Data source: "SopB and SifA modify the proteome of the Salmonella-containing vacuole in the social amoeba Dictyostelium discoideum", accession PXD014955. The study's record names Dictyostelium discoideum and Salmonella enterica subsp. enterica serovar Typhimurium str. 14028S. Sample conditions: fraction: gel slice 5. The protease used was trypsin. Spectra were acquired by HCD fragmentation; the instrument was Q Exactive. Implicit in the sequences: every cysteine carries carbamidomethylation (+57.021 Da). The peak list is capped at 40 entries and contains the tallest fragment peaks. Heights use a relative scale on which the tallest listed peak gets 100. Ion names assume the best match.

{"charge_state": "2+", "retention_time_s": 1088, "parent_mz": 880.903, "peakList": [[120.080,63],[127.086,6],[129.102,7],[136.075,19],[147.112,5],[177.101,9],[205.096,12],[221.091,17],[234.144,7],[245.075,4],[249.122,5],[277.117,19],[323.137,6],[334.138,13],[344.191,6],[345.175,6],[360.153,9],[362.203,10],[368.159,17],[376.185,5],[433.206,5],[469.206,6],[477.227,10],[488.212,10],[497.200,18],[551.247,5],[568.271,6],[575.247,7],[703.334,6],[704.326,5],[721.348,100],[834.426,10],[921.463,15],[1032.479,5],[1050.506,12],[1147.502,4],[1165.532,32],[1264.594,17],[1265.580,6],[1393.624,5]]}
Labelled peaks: 147.112 y1, 234.144 y2, 362.203 y3, 477.227 y4, 721.348 y6, 834.426 y7, 921.463 y8, 1050.506 y9, 1165.532 y10, 1264.594 y11, 221.091 b2, 368.159 b3, 497.200 b4, 129.102 y1-H2O, 344.191 y3-H2O, 345.175 y3-NH3, 703.334 y6-H2O, 704.326 y6-NH3, 469.206 a4, 177.101 int. GF-CO, 205.096 int. GF, 245.075 int. DE, 249.122 int. FE-CO, 277.117 int. FE, 334.138 int. GFE, 360.153 int. PFD, 376.185 int. FEV, 433.206 int. GFEV, 488.212 int. PFDQ, 575.247 int. PFDQS, 120.080 imm F, 136.075 imm Y
Interpretation: YGFEVDESLPFDQSK
P(correct): 99%
Runners-up: n/a
Monoisotopic mass: 1759.7941 Da | Bond coverage: 12 of 14 | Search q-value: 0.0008 | Protein match: Sulfide:quinone oxidoreductase, mitochondrial (sqor, Q54DK1) | Protein's organism: Dictyostelium discoideum | Measured neutral mass: 1759.791 Da | Stretches of unproven order: Y1-G2, P10-F11